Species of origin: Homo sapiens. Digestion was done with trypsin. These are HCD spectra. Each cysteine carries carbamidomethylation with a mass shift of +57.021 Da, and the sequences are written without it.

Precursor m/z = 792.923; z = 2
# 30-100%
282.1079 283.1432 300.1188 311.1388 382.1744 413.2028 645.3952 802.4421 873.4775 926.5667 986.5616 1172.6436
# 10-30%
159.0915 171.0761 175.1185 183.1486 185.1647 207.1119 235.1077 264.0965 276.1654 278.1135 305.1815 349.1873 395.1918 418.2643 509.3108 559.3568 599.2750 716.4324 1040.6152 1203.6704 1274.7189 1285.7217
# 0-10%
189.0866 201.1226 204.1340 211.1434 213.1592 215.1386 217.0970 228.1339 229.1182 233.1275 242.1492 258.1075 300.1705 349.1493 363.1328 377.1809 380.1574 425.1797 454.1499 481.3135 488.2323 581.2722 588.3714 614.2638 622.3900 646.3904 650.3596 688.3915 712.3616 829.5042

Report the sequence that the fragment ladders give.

The precursor, m/z 792.923 with charge state 2+, has neutral mass 1583.831 Da.

y ions, from the C-terminus, starting at water plus a proton (19.018):
y1 175.1185: +156.1007 = R
y2 276.1654: +101.0469 = T
y? 559.3568: +283.1914 = an unresolved gap
y? 688.3915: +129.0347 = E
y? 802.4421: +114.0506 = N
y? 873.4775: +71.0354 = A
y? 986.5616: +113.0841 = L/I
y? 1172.6436: +186.0820 = W
y? 1285.7217: +113.0781 = L/I
Difference between MH+ and the last y ion: 299.12 = an unresolved gap

b ladder, starting at 1.007 for a proton, read from the N-terminus:
b? 300.1188: +299.1115 = an unresolved gap
b? 413.2028: +113.0840 = L/I
b? 599.2750: +186.0722 = W
b? 712.3616: +113.0866 = L/I

Reading, N- to C-terminus: [299.1115]LWLANE[283.1914]TR (unresolved stretches are given as masses). Each L may be isoleucine.

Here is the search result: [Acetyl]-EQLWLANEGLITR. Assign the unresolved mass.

The gap of 299.1115 is [Acetyl]-EQ, calculated 299.112.
The gap of 283.1914 is GLI, calculated 283.190.
The peptide's calculated mass is 1583.831 Da.

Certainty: very strong
Annotated peaks:
159.09  immonium W
175.12  y1
215.14  internal-IT
242.15  internal-QL
276.17  y2
282.11  b2-H2O
300.12  b2
300.17  internal-LW
395.19  b3-H2O
413.20  b3
559.36  y5
581.27  b4-H2O
599.28  b4
688.39  y6
712.36  b5
802.44  y7
873.48  y8
986.56  y9
1172.64  y10
1285.72  y11